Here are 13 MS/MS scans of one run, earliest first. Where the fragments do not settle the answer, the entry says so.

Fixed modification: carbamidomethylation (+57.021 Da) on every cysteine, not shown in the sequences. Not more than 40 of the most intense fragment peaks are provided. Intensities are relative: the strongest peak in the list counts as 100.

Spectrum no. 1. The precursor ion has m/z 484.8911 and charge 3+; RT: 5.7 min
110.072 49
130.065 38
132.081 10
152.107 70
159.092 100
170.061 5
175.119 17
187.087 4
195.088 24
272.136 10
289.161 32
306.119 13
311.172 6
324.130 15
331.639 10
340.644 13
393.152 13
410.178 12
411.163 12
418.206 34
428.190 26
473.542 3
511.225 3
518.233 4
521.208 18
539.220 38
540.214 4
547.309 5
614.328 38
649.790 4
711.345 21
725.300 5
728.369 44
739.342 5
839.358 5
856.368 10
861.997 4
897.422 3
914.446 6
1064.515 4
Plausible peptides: {"HGESQWNK(+68.03)ENR": "very strong, 99%"}
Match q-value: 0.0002
Neutral mass: 1451.651 Da
Residues whose order the peaks leave open: H1-G2
Labelled peaks: y_1 (175.119); y_2 (289.161); y_3 (418.206); y_4 (614.328); y_5 (728.369); y_6 (914.446); b_2 (195.088); b_3 (324.130); b_4 (411.163); b_5 (539.220); b_6 (725.300); b_8^2+ (518.233); y_2-17 (272.136); y_5-17 (711.345); y_6-17 (897.422); y_10-17^2+ (649.790); b_3-18 (306.119); b_4-18 (393.152); b_5-18 (521.208); a_5 (511.225); internal-NK(+68.03) (311.172); immonium H (110.072); immonium W (159.092)

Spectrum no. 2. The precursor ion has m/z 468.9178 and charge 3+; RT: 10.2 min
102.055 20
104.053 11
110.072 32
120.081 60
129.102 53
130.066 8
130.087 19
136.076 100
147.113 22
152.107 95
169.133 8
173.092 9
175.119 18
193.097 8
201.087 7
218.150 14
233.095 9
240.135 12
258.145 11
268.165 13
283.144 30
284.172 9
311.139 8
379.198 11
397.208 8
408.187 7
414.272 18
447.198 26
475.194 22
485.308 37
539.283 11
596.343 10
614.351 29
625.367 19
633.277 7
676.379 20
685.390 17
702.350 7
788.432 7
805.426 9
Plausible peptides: {"EKLEGYAEAK(+68.03)AK": "very strong, 99%"}
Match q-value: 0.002
Neutral mass: 1403.732 Da
Residues whose order the peaks leave open: E1-K2, L3-Y6
Labelled peaks: y_1 (147.113); y_2 (218.150); y_3 (414.272); y_4 (485.308); y_5 (614.351); y_6 (685.390); b_2 (258.145); y_1-18 (129.102); y_1-17 (130.087); y_5-18 (596.343); b_2-18 (240.135); b_5-18 (539.283); b_6-18 (702.350); a_1 (102.055); internal-EAK(+68.03)-18 (379.198); internal-EAK(+68.03) (397.208); immonium Y (136.076)

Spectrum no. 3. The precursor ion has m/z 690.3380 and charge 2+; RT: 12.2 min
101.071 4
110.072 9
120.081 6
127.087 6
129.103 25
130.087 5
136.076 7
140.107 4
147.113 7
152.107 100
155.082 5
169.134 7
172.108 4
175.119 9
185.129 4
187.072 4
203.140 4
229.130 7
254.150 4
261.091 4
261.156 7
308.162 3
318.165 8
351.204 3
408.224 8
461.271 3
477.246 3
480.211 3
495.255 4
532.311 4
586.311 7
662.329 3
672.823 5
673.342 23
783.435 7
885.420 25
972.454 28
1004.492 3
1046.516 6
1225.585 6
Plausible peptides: {"GPGK(+68.03)SPDSPQWR": "very strong, 99%"}
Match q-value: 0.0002
Neutral mass: 1378.661 Da
Residues whose order the peaks leave open: G1-P2, G3-K4, P6-D7, P9-W11
Labelled peaks: y_1 (175.119); y_4 (586.311); y_5 (673.342); y_7 (885.420); y_8 (972.454); y_10 (1225.585); b_2 (155.082); b_4 (408.224); b_5 (495.255); b_5-18 (477.246); a_2 (127.087); internal-PGK(+68.03) (351.204); immonium Q (101.071)

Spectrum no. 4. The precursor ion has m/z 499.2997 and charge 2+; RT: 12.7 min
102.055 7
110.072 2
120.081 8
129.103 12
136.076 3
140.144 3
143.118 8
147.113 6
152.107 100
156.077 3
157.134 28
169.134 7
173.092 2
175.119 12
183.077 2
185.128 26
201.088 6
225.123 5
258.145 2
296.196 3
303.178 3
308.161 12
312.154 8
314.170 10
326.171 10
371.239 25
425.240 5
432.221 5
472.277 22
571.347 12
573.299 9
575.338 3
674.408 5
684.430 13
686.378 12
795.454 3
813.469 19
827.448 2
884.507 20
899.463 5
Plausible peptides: {"IAELVK(+68.03)EK": "very strong, 99%"}
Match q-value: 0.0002
Neutral mass: 996.585 Da
Residues whose order the peaks leave open: K6-E7
Labelled peaks: y_1 (147.113); y_3 (472.277); y_4 (571.347); y_5 (684.430); y_6 (813.469); y_7 (884.507); b_2 (185.128); b_3 (314.170); y_1-18 (129.103); y_2-18 (258.145); y_6-18 (795.454); a_2 (157.134); internal-VK(+68.03)E (425.240); immonium E (102.055)

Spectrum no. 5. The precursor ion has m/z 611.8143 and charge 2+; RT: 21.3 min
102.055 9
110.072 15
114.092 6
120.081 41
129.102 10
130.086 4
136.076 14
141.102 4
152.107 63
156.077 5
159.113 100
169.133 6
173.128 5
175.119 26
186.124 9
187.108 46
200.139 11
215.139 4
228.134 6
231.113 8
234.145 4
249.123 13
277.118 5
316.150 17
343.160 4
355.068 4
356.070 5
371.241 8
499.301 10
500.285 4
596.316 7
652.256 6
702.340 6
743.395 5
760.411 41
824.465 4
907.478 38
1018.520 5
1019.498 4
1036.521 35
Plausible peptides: {"SVEFFNQK(+68.03)R": "very strong, 99%"}
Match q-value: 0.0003
Neutral mass: 1221.614 Da
Residues whose order the peaks leave open: S1-V2, F5-N6
Labelled peaks: y_1 (175.119); y_2 (371.241); y_3 (499.301); y_5 (760.411); y_6 (907.478); y_7 (1036.521); b_2 (187.108); b_3 (316.150); y_4-17 (596.316); y_7-18 (1018.520); y_7-17 (1019.498); a_2 (159.113); internal-EF-28 (249.123); internal-EF (277.118); immonium E (102.055); immonium F (120.081)

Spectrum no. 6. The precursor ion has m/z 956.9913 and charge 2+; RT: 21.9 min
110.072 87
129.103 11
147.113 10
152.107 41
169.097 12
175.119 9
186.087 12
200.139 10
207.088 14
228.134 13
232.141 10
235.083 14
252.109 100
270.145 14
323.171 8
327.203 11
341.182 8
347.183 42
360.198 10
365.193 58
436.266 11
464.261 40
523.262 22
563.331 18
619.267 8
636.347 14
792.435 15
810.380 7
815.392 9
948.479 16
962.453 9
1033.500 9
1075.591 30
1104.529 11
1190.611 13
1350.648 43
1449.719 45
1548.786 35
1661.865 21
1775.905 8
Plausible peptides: {"HNIVVCDSK(+68.03)GVIYQGR": "very strong, 99%"}
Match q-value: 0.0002
Neutral mass: 1911.968 Da
Residues whose order the peaks leave open: S8-K9, G10-V11
Labelled peaks: y_1 (175.119); y_2 (232.141); y_3 (360.198); y_4 (523.262); y_5 (636.347); y_7 (792.435); y_9 (1075.591); y_10 (1190.611); y_11 (1350.648); y_12 (1449.719); y_13 (1548.786); y_14 (1661.865); y_15 (1775.905); b_2 (252.109); b_3 (365.193); b_4 (464.261); b_5 (563.331); b_2-17 (235.083); b_3-18 (347.183); a_4 (436.266); prec-17^2+ (948.479); internal-QG (186.087); internal-NI-28 (200.139); internal-NI (228.134); internal-SK(+68.03)G-18 (323.171); internal-NIV (327.203); internal-SK(+68.03)G (341.182); immonium H (110.072)

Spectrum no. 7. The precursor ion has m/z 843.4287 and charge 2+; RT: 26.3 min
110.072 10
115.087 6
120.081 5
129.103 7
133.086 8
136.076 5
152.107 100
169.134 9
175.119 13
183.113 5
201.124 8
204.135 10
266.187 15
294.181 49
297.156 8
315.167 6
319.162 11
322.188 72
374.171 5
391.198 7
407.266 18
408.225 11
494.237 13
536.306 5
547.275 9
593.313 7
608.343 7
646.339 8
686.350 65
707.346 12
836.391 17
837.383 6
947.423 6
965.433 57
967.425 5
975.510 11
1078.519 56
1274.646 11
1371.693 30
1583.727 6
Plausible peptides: {"ISNPK(+68.03)IEENVGDFR": "very strong, 99%"}
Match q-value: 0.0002
Neutral mass: 1684.843 Da
Residues whose order the peaks leave open: I1-S2, N9-V10, G11-D12
Labelled peaks: y_1 (175.119); y_2 (322.188); y_4 (494.237); y_6 (707.346); y_7 (836.391); y_8 (965.433); y_9 (1078.519); y_10 (1274.646); y_11 (1371.693); y_11^2+ (686.350); b_2 (201.124); b_3 (315.167); b_5 (608.343); y_8-18 (947.423); b_2-18 (183.113); b_3-18 (297.156); internal-PK(+68.03)-28 (266.187); internal-PK(+68.03) (294.181); internal-PK(+68.03)I (407.266); internal-NPK(+68.03) (408.225); internal-PK(+68.03)IE (536.306); immonium F (120.081)

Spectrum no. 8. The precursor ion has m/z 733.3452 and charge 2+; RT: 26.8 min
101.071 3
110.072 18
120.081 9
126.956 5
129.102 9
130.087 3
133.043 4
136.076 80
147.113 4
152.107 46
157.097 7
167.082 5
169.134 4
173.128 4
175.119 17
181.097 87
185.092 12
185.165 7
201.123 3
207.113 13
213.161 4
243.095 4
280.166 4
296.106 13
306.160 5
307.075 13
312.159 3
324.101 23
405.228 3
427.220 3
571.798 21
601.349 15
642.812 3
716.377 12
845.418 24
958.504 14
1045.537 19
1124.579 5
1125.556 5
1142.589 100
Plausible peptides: {"YCPSIEDK(+68.03)VMR": "very strong, 99%"}
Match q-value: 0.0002
Neutral mass: 1464.676 Da
Residues whose order the peaks leave open: Y1-C2
Labelled peaks: y_1 (175.119); y_2 (306.160); y_3 (405.228); y_4 (601.349); y_5 (716.377); y_6 (845.418); y_7 (958.504); y_8 (1045.537); y_9 (1142.589); y_9^2+ (571.798); b_2 (324.101); y_9-18 (1124.579); y_9-17 (1125.556); y_10-18^2+ (642.812); a_2 (296.106); internal-PS-28 (157.097); internal-PS-18 (167.082); internal-SI-28 (173.128); internal-PS (185.092); internal-SI (201.123); internal-PSIE (427.220); immonium C(cam) (133.043); immonium Y (136.076)

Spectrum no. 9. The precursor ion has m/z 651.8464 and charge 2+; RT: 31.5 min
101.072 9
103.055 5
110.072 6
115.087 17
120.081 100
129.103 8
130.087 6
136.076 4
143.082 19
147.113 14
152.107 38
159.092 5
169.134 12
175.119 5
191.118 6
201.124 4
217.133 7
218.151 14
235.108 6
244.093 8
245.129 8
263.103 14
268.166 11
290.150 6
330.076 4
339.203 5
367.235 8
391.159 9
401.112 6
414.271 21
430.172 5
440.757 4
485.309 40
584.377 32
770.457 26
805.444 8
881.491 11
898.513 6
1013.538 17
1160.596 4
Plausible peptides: {"AAFDQWVAK(+68.03)AK": "very strong, 99%"}
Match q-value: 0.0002
Neutral mass: 1301.678 Da
Residues whose order the peaks leave open: none
Labelled peaks: y_1 (147.113); y_2 (218.151); y_3 (414.271); y_4 (485.309); y_5 (584.377); y_6 (770.457); y_7 (898.513); y_8 (1013.538); b_2 (143.082); b_3 (290.150); y_1-18 (129.103); y_1-17 (130.087); y_2-17 (201.124); y_7-17 (881.491); a_2 (115.087); internal-FD-28 (235.108); internal-DQ (244.093); internal-FD (263.103); internal-AK(+68.03) (268.166); internal-AK(+68.03)A (339.203); internal-VAK(+68.03) (367.235); internal-FDQ (391.159); internal-DQW (430.172); immonium Q (101.072); immonium F (120.081); immonium W (159.092)

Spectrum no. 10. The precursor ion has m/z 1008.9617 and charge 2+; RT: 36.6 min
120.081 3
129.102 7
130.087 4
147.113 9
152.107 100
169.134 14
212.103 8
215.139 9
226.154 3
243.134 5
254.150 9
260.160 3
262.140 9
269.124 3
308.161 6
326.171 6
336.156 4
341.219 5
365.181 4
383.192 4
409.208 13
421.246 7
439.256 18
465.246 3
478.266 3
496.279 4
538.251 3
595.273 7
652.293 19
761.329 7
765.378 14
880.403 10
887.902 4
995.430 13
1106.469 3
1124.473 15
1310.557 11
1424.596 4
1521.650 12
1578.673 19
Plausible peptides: {"IEK(+68.03)GPNWEDDLGGEFDK": "very strong, 99%"}
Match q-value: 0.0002
Neutral mass: 2015.909 Da
Residues whose order the peaks leave open: I1-E2
Labelled peaks: y_1 (147.113); y_2 (262.140); y_3 (409.208); y_4 (538.251); y_5 (595.273); y_6 (652.293); y_7 (765.378); y_8 (880.403); y_9 (995.430); y_10 (1124.473); y_11 (1310.557); y_12 (1424.596); y_13 (1521.650); y_13^2+ (761.329); y_14 (1578.673); y_15^2+ (887.902); b_2 (243.134); b_3 (439.256); b_4 (496.279); y_1-18 (129.102); y_1-17 (130.087); y_10-18 (1106.469); b_3-18 (421.246); b_4-18 (478.266); a_2 (215.139); internal-PN (212.103); internal-K(+68.03)G-28 (226.154); internal-K(+68.03)G (254.150); internal-GPN (269.124); internal-EK(+68.03)-18 (308.161); internal-EK(+68.03) (326.171); internal-EK(+68.03)G-18 (365.181); internal-EK(+68.03)G (383.192); internal-K(+68.03)GPN (465.246); immonium F (120.081)

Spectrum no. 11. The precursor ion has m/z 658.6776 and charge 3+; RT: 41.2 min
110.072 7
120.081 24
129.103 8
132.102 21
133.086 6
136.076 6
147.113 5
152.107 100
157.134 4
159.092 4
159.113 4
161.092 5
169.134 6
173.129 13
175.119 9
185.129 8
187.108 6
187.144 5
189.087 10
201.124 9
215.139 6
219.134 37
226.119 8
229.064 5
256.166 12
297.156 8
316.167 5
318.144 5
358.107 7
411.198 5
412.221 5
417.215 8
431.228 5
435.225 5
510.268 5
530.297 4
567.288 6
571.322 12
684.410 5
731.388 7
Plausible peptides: {"VSFTIESGAK(+68.03)GPAAGNVTSL": "weak, 60%"}
Neutral mass: 1973.011 Da
Labelled peaks: y_1 (132.102); y_2 (219.134); b_2 (187.108); b_4 (435.225); y_2-18 (201.124); b_3-18 (316.167); b_4-18 (417.215); b_5-18 (530.297); a_2 (159.113); internal-GPA (226.119); internal-GPAA (297.156); internal-PAAGN (411.198); internal-SGAK(+68.03) (412.221); internal-PAAGNV (510.268); immonium F (120.081)

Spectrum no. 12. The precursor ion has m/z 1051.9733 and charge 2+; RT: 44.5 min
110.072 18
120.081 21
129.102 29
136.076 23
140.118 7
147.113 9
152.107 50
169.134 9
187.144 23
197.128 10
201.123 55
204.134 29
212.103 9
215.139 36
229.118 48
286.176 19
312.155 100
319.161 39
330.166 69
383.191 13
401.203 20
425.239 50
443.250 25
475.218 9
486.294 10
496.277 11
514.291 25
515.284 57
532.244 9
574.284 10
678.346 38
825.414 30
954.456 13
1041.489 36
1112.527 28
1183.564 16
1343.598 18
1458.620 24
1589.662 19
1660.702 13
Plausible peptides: {"DITLAMDCAASEFYK(+68.03)DGK": "very strong, 99%"}
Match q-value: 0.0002
Neutral mass: 2101.932 Da
Residues whose order the peaks leave open: D1-I2
Labelled peaks: y_1 (147.113); y_2 (204.134); y_3 (319.161); y_4 (515.284); y_5 (678.346); y_6 (825.414); y_7 (954.456); y_8 (1041.489); y_9 (1112.527); y_10 (1183.564); y_11 (1343.598); y_12 (1458.620); y_13 (1589.662); y_14 (1660.702); b_2 (229.118); b_3 (330.166); b_4 (443.250); b_5 (514.291); y_1-18 (129.102); b_3-18 (312.155); b_4-18 (425.239); b_5-18 (496.277); a_2 (201.123); a_5 (486.294); internal-IT-28 (187.144); internal-IT-18 (197.128); internal-IT (215.139); internal-TLA (286.176); internal-YK(+68.03)D (475.218); internal-YK(+68.03)DG (532.244); immonium F (120.081); immonium Y (136.076)

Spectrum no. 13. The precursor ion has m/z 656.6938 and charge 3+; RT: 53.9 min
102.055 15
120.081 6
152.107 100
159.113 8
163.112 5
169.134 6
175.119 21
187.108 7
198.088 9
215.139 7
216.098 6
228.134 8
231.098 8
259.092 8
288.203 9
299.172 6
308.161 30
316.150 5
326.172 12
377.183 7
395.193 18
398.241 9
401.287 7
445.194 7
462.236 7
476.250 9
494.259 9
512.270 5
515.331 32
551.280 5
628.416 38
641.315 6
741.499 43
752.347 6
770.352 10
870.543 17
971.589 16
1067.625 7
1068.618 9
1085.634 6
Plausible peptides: {"EK(+68.03)SVEELNTELLNLLR": "very strong, 99%"}
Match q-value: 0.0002
Neutral mass: 1967.060 Da
Residues whose order the peaks leave open: E1-K2, S3-V4
Labelled peaks: y_1 (175.119); y_2 (288.203); y_3 (401.287); y_4 (515.331); y_5 (628.416); y_6 (741.499); y_7 (870.543); y_8 (971.589); y_9 (1085.634); b_2 (326.172); b_4 (512.270); b_5 (641.315); b_6 (770.352); y_9-18 (1067.625); b_2-18 (308.161); b_3-18 (395.193); b_4-18 (494.259); b_6-18 (752.347); a_1 (102.055); internal-SV-28 (159.113); internal-SV (187.108); internal-NT-18 (198.088); internal-NT (216.098); internal-LN (228.134); internal-TE (231.098); internal-EE (259.092); internal-SVE (316.150); internal-SVEE (445.194)

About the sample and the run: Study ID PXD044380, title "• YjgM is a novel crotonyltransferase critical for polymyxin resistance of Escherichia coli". Source organism: Escherichia coli. The study asks whether lysine crotonylation occurs in Escherichia coli and how the crotonyltransferase YjgM affects polymyxin resistance through crotonylation of PmrA. Crotonylated peptides were enriched from whole-cell protein digests and analysed by LC-MS/MS. Only one wild-type run is deposited here. Whole-cell protein digested with trypsin; crotonyl-lysine peptides enriched with anti-crotonyl resin; nanoLC on a 15 cm C18 column with a 40 min gradient; NSI Q Exactive Plus MS/MS. Conditions of this sample: material: whole-cell protein; genotype: wild type; extract: crotonyl-lysine peptide enrichment. Proteins were digested with trypsin. Which fragmentation method? HCD.